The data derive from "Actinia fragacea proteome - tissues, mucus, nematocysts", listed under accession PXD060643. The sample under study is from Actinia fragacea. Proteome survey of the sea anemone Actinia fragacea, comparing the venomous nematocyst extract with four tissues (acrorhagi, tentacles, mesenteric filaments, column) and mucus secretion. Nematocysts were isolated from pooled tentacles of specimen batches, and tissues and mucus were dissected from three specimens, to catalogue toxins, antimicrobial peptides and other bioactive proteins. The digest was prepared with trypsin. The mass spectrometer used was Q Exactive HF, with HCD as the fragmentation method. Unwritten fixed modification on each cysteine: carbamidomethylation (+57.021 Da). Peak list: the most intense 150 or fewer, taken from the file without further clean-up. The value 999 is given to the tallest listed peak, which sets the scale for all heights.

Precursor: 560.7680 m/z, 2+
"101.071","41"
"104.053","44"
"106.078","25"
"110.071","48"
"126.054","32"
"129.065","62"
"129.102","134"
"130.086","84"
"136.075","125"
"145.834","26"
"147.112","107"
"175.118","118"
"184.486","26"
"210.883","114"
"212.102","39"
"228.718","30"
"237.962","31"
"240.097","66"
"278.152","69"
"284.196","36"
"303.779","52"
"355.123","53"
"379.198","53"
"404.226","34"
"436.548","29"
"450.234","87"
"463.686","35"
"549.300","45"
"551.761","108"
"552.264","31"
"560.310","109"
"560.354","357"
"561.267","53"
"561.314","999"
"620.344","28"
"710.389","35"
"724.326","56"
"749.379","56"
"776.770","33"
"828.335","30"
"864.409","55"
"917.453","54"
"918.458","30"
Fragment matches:
129.102 → y1-H2O
551.761 → p-H2O^2
147.112 → y1
450.234 → y4
130.086 → y1-NH3
278.152 → y2
240.097 → b2-NH3
749.379 → y7
724.326 → b7-H2O
864.409 → y8
355.123 → b3-NH3
379.198 → y3
549.300 → y5
104.053 → immonium M
101.071 → a1
552.264 → p-H2O^2 13C
620.344 → y6
Leading candidate: QQDEAVATMK (prob. 0.99)
Calculated mass: 1119.5230 Da
Mass error: -1.4 ppm
Intensity explained: 30%
Source protein: N-acetyl-D-glucosamine kinase (LOC116301978, A0A6P8IJX4)
Location: 87-96
Order not fixed by the main ion series: none